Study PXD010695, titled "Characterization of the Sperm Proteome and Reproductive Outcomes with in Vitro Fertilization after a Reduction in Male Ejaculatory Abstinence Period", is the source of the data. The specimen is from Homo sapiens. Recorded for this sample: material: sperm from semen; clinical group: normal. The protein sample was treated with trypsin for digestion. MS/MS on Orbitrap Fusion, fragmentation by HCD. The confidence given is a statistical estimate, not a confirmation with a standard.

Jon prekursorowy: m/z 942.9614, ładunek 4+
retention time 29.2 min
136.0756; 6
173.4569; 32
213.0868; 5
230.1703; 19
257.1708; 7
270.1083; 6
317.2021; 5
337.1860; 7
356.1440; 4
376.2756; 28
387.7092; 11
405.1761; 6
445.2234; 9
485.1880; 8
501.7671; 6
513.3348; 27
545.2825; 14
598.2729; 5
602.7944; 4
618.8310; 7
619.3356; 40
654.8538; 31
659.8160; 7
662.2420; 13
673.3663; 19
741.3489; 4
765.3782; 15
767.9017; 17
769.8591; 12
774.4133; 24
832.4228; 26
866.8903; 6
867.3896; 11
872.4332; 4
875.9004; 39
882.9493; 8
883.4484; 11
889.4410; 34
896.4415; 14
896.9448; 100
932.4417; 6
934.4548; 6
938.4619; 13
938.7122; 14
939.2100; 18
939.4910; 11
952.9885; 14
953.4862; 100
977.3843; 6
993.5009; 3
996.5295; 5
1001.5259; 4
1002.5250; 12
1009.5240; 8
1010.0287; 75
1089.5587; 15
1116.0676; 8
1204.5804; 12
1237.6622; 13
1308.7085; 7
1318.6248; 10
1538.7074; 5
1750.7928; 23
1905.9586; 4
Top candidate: [+229.1629]-SWFDK[+229.1629]DAPEEEIIPDGYNDSLDTC[+57.0215]HK[+229.1629]
Match confidence: high, 99%
PTMs: a TMT 6/10/11-plex tag on the N-terminus, a TMT 6/10/11-plex tag on K5, carbamidomethylation on C24 and a TMT 6/10/11-plex tag on K26; Molecular formula: C158[13C]12H253N36[15N]3O55S; Calculated monoisotopic mass: 3767.8234 Da; Error: -1.8 ppm; Matched intensity: 85%; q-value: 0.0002; Protein's organism: Homo sapiens; Precursor neutral mass: 3767.816 Da
Marked peaks: Y immonium at 136.0756, int(PD) at 213.0868, cleaved tag at 230.1703, y2^2 at 257.1708, int(PDG) at 270.1083, b1 at 317.2021, y3^2 at 337.1860, int(PEE) at 356.1440, y1 at 376.2756, y4^2 at 387.7092, y5^2 at 445.2234, int(PEEE) at 485.1880, y6^2 at 501.7671, y2 at 513.3348, y7^2 at 545.2825, int(PEEEI) at 598.2729, y8^2 at 602.7944, b6^2 at 619.3356, b7^2 at 654.8538, y9^2 at 659.8160, int(PDGYND) at 662.2420, y3 at 673.3663, y10^2 at 741.3489, b4 at 765.3782, b9^2 at 767.9017, y11^2 at 769.8591, y4 at 774.4133, b10^2 at 832.4228, y13-H2O^2 at 866.8903, y13-NH3^2 at 867.3896, y13^2 at 875.9004, y5 at 889.4410, b11^2 at 896.9448, y14^2 at 932.4417, precursor-H2O^4 at 938.4619, precursor-NH3^4 at 938.7122, b12^2 at 953.4862, y6 at 1002.5250, b13^2 at 1010.0287, y7 at 1089.5587, b15^2 at 1116.0676, y8 at 1204.5804, b6 at 1237.6622, b7 at 1308.7085, y9 at 1318.6248, y11 at 1538.7074, y13 at 1750.7928, b12 at 1905.9586